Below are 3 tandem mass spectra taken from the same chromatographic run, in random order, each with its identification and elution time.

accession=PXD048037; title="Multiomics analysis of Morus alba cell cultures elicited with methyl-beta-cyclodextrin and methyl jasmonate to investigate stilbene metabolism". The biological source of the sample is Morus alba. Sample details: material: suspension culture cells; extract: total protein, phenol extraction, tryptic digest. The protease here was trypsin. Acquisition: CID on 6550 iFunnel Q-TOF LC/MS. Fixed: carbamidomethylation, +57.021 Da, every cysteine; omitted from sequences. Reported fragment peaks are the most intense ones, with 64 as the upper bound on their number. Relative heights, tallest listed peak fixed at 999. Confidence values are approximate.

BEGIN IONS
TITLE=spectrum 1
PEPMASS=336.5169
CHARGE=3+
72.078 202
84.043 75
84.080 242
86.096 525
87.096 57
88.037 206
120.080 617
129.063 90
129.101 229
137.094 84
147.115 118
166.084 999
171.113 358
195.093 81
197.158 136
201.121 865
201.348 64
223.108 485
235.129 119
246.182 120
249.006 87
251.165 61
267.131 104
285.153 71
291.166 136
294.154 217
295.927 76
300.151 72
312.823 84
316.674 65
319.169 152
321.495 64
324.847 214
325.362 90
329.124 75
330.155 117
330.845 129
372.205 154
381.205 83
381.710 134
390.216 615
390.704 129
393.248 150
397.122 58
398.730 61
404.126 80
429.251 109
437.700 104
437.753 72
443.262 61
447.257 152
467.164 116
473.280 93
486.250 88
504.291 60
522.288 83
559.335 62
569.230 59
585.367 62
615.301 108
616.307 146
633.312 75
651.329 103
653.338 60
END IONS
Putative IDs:
1. DLKEEFVK: 0.99
Peak annotations: 72.078 -> imm(V) | 84.043 -> imm(E-H2O) | 84.080 -> imm(K-NH3) | 86.096 -> imm(L/I) | 120.080 -> imm(F) | 129.101 -> y(1)-H2O+ | 147.115 -> y(1)+ | 201.121 -> a(2)+ | 246.182 -> y(2)+ | 330.845 -> p-NH3+++ | 381.710 -> y(6)-NH3++ | 390.216 -> y(6)++ | 393.248 -> y(3)+ | 437.753 -> y(7)-H2O++ | 486.250 -> b(4)+ | 504.291 -> y(4)-H2O+ | 522.288 -> y(4)+ | 615.301 -> b(5)+ | 633.312 -> y(5)-H2O+ | 651.329 -> y(5)+
RT (min): 38.0

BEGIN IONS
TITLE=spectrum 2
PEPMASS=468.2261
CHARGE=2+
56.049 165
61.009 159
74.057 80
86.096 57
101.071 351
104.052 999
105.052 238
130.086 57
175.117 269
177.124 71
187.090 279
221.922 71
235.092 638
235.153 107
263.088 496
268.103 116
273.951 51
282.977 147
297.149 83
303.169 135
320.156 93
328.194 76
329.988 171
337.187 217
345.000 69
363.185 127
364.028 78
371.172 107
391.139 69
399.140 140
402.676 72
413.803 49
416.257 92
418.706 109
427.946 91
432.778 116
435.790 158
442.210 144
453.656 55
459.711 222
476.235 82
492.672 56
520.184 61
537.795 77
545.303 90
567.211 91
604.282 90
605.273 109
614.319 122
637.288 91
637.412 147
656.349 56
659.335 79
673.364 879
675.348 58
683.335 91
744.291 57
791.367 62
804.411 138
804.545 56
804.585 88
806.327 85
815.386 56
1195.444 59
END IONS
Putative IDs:
1. MMQEIQR: 0.95
Peak annotations: 86.096 -> imm(L/I) | 101.071 -> imm(Q) | 104.052 -> imm(M) | 175.117 -> y(1)+ | 235.092 -> a(2)+ | 263.088 -> b(2)+ | 337.187 -> y(5)++ | 416.257 -> y(3)+ | 459.711 -> p-NH3++ | 520.184 -> b(4)+ | 545.303 -> y(4)+ | 656.349 -> y(5)-NH3+ | 673.364 -> y(5)+ | 744.291 -> b(6)-NH3+ | 804.411 -> y(6)+
RT (min): 21.4

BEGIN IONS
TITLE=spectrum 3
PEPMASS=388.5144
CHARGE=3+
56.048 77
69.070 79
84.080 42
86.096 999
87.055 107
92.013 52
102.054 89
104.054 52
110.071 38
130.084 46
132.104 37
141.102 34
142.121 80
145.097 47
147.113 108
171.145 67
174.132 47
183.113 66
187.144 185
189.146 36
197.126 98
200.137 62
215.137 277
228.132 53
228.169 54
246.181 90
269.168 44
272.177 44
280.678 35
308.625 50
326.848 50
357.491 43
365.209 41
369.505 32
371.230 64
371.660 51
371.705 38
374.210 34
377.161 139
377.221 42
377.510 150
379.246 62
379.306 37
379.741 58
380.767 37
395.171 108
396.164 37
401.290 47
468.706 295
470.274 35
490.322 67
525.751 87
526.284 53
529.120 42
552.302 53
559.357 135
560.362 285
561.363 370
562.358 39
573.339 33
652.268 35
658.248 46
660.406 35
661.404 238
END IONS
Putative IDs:
1. NLFHDCMVK: 0.99
Peak annotations: 84.080 -> imm(K-NH3) | 86.096 -> imm(L/I) | 87.055 -> a(1)+ | 104.054 -> imm(M) | 110.071 -> imm(H) | 130.084 -> y(1)-NH3+ | 147.113 -> y(1)+ | 200.137 -> a(2)+ | 228.132 -> b(2)+ | 228.169 -> y(2)-H2O+ | 246.181 -> y(2)+ | 377.221 -> y(3)+ | 395.171 -> y(6)++ | 468.706 -> y(7)++ | 652.268 -> y(5)+
RT (min): 41.4